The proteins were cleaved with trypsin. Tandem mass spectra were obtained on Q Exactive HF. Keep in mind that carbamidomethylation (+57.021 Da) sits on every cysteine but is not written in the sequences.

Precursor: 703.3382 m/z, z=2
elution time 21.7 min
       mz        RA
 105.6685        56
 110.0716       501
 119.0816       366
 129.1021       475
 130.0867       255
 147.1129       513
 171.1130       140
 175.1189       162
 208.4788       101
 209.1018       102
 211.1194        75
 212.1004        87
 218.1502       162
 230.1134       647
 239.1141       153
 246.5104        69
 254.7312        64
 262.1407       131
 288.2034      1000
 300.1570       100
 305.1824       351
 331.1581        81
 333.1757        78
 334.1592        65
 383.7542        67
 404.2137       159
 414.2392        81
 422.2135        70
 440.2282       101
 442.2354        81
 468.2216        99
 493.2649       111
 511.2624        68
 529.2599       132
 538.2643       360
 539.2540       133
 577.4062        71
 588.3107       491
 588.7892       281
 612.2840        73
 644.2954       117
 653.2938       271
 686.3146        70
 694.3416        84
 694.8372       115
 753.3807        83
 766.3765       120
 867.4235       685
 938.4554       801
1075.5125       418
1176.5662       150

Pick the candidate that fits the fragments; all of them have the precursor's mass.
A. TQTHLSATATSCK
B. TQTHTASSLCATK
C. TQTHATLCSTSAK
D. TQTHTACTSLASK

C; TQTHATLCSTSAK. Matched b and y fragment ions: 10 for A, 10 for B, 17 for C and 11 for D.

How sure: very strong
Matched peaks: 110.0716 immonium H; 129.1021 y1-H2O+; 130.0867 y1-NH3+; 147.1129 y1+; 209.1018 int. HA; 211.1194 int. TH-CO; 212.1004 b2-H2O+; 218.1502 y2+; 230.1134 b2+; 239.1141 int. TH; 305.1824 y3+; 331.1581 b3+; 440.2282 a4+; 468.2216 b4+; 493.2649 y5+; 511.2624 a5+; 529.2599 y10-H2O++; 538.2643 y10++; 539.2540 b5+; 588.7892 y11++; 644.2954 y12-NH3++; 653.2938 y6+; 694.3416 prec-H2O++; 694.8372 prec-NH3++; 753.3807 b7+; 766.3765 y7+; 867.4235 y8+; 938.4554 y9+; 1075.5125 y10+; 1176.5662 y11+